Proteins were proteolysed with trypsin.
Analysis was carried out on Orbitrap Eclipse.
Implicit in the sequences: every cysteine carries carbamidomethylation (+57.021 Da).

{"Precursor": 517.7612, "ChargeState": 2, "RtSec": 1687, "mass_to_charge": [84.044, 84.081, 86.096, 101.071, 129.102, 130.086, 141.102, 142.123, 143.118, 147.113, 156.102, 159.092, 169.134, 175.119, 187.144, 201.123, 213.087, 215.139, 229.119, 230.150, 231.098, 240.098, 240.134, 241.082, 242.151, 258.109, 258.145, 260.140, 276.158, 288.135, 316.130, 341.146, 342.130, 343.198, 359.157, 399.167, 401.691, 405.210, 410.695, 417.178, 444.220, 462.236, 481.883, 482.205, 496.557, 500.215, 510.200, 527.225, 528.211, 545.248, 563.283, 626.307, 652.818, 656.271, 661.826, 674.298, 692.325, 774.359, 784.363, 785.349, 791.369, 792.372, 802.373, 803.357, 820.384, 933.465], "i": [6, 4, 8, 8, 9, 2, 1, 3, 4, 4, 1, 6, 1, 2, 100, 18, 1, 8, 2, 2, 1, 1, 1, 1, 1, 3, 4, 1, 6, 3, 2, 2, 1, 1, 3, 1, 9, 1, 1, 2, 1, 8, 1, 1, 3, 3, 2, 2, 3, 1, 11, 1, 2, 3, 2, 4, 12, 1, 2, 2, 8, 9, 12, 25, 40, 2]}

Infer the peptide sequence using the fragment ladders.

From precursor m/z 517.7612 and charge 2+, the neutral mass comes to 1033.508 Da.

y fragments, read from the C-terminus, starting with one water and one proton (19.018):
y1 147.113: +128.095 = K
y2 276.158: +129.045 = E
y3 462.236: +186.078 = W
y4 563.283: +101.047 = T
y5 692.325: +129.042 = E
y6 820.384: +128.059 = Q
y7 933.465: +113.081 = L/I
The last y ion falls 101.05 short of MH+, which corresponds to T

b series (read from the N-terminus; start 1.007, a proton):
b2 215.139: +214.132 = a gap that may be L/I + T (this step gives no order)
b3 343.198: +128.059 = Q

Matched to TIQETWEK, 1033.508 Da calc. Telling L from I takes more than these masses.

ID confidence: 99%
Marked peaks:
84.044 imm. E-18
84.081 imm. K-17
86.096 imm. L/I
101.071 imm. Q
129.102 y1-18
130.086 y1-17
147.113 y1
159.092 imm. W
187.144 a2
213.087 internal-ET-18
215.139 b2
231.098 internal-ET
240.098 internal-QE-18
242.151 internal-IQ
258.109 internal-QE
258.145 y2-18
260.140 internal-TW-28
276.158 y2
288.135 internal-TW
316.130 internal-WE
341.146 internal-QET-18
343.198 b3
359.157 internal-QET
399.167 internal-ETW-18
401.691 y6-18(2+)
410.695 y6(2+)
417.178 internal-ETW
444.220 y3-18
462.236 y3
563.283 y4
692.325 y5
802.373 y6-18
803.357 y6-17
820.384 y6
933.465 y7